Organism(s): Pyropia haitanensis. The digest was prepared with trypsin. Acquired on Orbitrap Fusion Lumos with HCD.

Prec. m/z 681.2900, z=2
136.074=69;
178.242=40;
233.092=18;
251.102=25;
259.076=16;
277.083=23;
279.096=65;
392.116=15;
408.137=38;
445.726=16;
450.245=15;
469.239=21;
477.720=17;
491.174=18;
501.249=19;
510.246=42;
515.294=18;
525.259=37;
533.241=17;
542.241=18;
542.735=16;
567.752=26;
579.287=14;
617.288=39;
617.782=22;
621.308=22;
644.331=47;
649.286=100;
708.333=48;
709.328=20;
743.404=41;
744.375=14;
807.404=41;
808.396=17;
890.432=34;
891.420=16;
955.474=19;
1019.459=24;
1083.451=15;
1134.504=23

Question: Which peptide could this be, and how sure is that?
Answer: YDEM(+15.99)VEEM(+15.99)RK
Est. probability: 99%

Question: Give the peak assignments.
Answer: 136.074 imm. Y | 251.102 a2 | 279.096 b2 | 408.137 b3 | 450.245 y3 | 477.720 y7++ | 491.174 b4-CH4SO | 510.246 y8-CH4SO++ | 515.294 y4-CH4SO | 533.241 y8-H2O++ | 542.241 y8++ | 579.287 y4 | 644.331 y5-CH4SO | 649.286 prec-CH4SO++ | 708.333 y5 | 743.404 y6-CH4SO | 807.404 y6 | 890.432 y7-CH4SO | 1134.504 y9-CH4SO

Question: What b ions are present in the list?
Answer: b2 and b3.